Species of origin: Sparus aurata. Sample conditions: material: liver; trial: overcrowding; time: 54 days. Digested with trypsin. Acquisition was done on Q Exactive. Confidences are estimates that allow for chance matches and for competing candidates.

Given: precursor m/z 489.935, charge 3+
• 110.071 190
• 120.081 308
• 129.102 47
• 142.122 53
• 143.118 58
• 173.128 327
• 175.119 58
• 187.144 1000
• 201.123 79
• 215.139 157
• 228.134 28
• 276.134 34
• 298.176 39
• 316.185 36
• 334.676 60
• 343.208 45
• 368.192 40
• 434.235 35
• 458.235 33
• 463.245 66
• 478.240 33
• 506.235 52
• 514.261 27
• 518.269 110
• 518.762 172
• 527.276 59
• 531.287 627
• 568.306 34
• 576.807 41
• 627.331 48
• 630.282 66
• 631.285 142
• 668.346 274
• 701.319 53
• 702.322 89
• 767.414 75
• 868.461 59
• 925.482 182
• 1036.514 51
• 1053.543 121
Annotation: {"imm H": 110.071, "TV-CO internal": 173.128, "y1+": 175.119, "a2+": 187.144, "TV internal": 201.123, "b2+": 215.139, "VQ internal": 228.134, "b3-H2O+": 298.176, "b3+": 316.185, "y6++": 334.676, "y4+": 434.235, "y9++": 463.245, "y5-NH3+": 514.261, "y10-H2O++": 518.269, "y10-NH3++": 518.762, "y10++": 527.276, "y5+": 531.287, "y11++": 576.807, "y12++": 627.331, "y6+": 668.346, "y7+": 767.414, "y8+": 868.461, "y9+": 925.482, "y10-NH3+": 1036.514, "y10+": 1053.543}
Best candidate: TITVQGTVHPSATR
Probability: 0.99
Modified residues: none
Elemental formula: C62H106N20O21
Monoisotopic mass: 1466.7841 Da
From protein: Galectin (LOC115574269, A0A671VTX0)
Protein positions: 236-249
Order taken from the database: T1-I2, S11-T13